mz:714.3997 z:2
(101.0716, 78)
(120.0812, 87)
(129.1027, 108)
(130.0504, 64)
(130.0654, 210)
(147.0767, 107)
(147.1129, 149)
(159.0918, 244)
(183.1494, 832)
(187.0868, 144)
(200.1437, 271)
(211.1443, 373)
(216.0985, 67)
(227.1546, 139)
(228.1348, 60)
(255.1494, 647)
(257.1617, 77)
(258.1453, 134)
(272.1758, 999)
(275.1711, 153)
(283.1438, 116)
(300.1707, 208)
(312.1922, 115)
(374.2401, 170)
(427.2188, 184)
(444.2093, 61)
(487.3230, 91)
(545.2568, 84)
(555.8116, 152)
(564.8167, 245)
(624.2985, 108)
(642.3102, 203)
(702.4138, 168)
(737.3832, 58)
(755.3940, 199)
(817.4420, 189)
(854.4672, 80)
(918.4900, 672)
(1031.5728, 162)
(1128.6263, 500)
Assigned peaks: 147.1129 [y1 +K]; 275.1711 [y2 +Q]; 374.2401 [y3 +V]; 487.3230 [y4 +I]; 702.4138 [y6 +SQ]; 817.4420 [y7 +D]; 918.4900 [y8 +T]; 1031.5728 [y9 +L]; 1128.6263 [y10 +P]; 564.8167 [y10++]; 300.1707 [b2 +WL]; 129.1027 [y1-H2O]; 257.1617 [y2-H2O]; 258.1453 [y2-NH3]; 555.8116 [y10-H2O++]; 272.1758 [a2]; 183.1494 [int(LP-CO)]; 211.1443 [int(LP)]; 216.0985 [int(SQ)]; 228.1348 [int(VQ)]; 312.1922 [int(PLT)]; 427.2188 [int(PLTD)]; 444.2093 [int(DSQI)]; 642.3102 [int(PLTDSQ)]; 101.0716 [imm. Q]; 159.0918 [imm. W]
Candidate sequences: {"WLPLTDSQIVQK": 0.99}
Mods: none
Calculated mass: 1426.7820 Da
Precursor mass error: +2.0 ppm
Matched intensity: 73%
Bonds covered: 9 of 11
Precursor neutral mass: 1426.785 Da
Order not fixed by the main ion series: W1-L2, S7-Q8

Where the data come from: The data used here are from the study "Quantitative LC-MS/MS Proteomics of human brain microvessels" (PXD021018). The material is from Homo sapiens. Sample details: material: brain microvessels; extract: tryptic peptides (FASP). The sample was digested using trypsin. Which instrument and fragmentation? Q Exactive HF and HCD.